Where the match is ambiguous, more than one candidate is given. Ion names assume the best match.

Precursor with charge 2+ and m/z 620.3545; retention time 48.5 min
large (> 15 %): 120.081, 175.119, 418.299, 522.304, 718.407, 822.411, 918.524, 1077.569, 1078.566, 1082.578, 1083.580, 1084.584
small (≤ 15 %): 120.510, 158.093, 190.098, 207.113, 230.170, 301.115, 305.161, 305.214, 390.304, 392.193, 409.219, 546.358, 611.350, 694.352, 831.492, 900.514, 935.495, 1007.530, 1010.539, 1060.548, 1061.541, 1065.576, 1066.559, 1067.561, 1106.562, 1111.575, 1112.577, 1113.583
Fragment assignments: [(120.08, "Imm-F"), (158.09, "y1-NH3"), (175.12, "y1"), (301.12, "int. QGD"), (305.16, "y2-NH3"), (305.21, "tag ion"), (390.30, "a1"), (392.19, "y3-NH3"), (409.22, "y3"), (418.30, "b1"), (522.30, "y4"), (546.36, "b2"), (611.35, "prec-H2O++"), (694.35, "y6"), (718.41, "b4"), (822.41, "y7"), (831.49, "b5"), (900.51, "b6-H2O"), (918.52, "b6")]
Best match: (tmtpro)-LQGDLSFR
Probability correct: 99%
Also possible: none close
Modifications: a TMTpro tag on the N-terminus
Mass error: +0.1 ppm
Explained intensity: 44%
Cleavages seen: 6 of 7
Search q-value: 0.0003
Precursor neutral mass: 1238.694 Da
Stretches of unproven order: G3-D4

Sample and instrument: The sample was prepared from Mus musculus. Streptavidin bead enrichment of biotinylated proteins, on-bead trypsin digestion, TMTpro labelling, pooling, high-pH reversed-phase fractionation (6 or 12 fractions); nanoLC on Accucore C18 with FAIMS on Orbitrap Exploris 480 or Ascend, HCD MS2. Recorded for this sample: extract: streptavidin-enriched biotinylated proteins; fraction: fraction 7. For digestion, trypsin was used. Fragmentation by HCD.